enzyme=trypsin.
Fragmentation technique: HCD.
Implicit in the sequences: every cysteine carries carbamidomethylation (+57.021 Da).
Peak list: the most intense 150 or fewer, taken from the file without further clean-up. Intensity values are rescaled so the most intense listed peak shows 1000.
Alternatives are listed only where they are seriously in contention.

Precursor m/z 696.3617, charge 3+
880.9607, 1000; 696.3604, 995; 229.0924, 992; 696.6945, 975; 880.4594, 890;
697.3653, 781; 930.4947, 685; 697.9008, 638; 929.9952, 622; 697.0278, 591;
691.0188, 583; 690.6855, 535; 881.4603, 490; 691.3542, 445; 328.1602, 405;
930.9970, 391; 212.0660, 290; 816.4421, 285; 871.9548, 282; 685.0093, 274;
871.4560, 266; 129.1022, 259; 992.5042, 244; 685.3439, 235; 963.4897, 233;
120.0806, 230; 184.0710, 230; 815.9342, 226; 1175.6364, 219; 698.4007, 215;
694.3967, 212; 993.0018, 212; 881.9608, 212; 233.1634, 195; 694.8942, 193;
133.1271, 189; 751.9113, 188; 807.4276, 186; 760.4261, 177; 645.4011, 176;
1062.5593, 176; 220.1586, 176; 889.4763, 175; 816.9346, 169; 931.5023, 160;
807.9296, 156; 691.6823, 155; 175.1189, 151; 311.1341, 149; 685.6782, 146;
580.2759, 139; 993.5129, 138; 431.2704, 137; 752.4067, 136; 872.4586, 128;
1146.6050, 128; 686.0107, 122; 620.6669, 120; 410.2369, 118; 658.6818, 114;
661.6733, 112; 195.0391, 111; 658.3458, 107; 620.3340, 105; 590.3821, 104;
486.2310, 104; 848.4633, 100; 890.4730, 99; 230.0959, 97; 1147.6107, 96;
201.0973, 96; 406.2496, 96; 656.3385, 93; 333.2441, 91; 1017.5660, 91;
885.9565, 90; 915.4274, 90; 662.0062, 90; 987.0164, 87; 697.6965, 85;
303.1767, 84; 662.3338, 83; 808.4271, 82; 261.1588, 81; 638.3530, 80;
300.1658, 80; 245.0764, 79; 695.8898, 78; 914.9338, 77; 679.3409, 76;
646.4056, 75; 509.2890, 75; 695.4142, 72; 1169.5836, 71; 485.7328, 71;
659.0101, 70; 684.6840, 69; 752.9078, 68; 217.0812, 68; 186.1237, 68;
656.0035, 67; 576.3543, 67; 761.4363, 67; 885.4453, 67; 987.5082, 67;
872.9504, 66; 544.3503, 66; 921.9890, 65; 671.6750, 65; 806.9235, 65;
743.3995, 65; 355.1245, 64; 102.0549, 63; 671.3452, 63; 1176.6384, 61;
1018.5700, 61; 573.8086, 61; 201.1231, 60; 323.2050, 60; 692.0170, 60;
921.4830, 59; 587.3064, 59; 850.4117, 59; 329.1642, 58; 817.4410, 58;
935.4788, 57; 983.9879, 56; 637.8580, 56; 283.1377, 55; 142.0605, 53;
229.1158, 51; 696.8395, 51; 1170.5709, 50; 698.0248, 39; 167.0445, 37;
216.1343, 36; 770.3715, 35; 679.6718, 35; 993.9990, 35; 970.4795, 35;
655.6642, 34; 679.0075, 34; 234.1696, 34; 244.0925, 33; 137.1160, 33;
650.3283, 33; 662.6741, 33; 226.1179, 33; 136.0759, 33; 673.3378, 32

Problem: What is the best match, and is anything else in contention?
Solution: NNVEQDLKEKEDTIKQR, probability 0.99

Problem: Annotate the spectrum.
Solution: y1 at 175.1189, y2 at 303.1767, y3 at 431.2704, y4 at 544.3503, y5 at 645.4011, y5++ at 323.2050, y6 at 760.4261, y7 at 889.4763, y8 at 1017.5660, y8++ at 509.2890, y9 at 1146.6050, y9++ at 573.8086, y10++ at 637.8580, y11++ at 694.3967, y12++ at 751.9113, y13++ at 815.9342, y14++ at 880.4594, y14+++ at 587.3064, y15++ at 929.9952, y15+++ at 620.3340, y16++ at 987.0164, y16+++ at 658.3458, b2 at 229.0924, b3 at 328.1602, y6-NH3 at 743.3995, y7-H2O at 871.4560, y13-NH3++ at 807.4276, y15-NH3++ at 921.4830, b2-NH3 at 212.0660, b3-NH3 at 311.1341, a2 at 201.0973, a3 at 300.1658, p-NH3+++ at 690.6855, p+++ at 696.3604, internal VE-CO at 201.1231, internal DT at 217.0812, internal VE at 229.1158, internal QD at 244.0925, internal ED at 245.0764, E immonium at 102.0549, b2 iso1 at 230.0959, b3 iso1 at 329.1642, y15+++ iso1 at 620.6669, y5 iso1 at 646.4056, y16+++ iso1 at 658.6818, y16+++ iso2 at 659.0101, p-NH3+++ iso1 at 691.0188, p-NH3+++ iso2 at 691.3542, p-NH3+++ iso3 at 691.6823, y11++ iso1 at 694.8942, p+++ iso1 at 696.6945, p+++ iso2 at 697.0278, p+++ iso3 at 697.3653, y12++ iso1 at 752.4067, y12++ iso2 at 752.9078, y6 iso1 at 761.4363, y13-NH3++ iso1 at 807.9296, y13-NH3++ iso2 at 808.4271, y13++ iso1 at 816.4421, y7-H2O iso1 at 872.4586, y14++ iso1 at 880.9607, y14++ iso2 at 881.4603, y14++ iso3 at 881.9608, y7 iso1 at 890.4730, y15-NH3++ iso1 at 921.9890, y15++ iso1 at 930.4947, y15++ iso2 at 930.9970, y15++ iso3 at 931.5023, y8 iso1 at 1018.5700, y9 iso1 at 1147.6107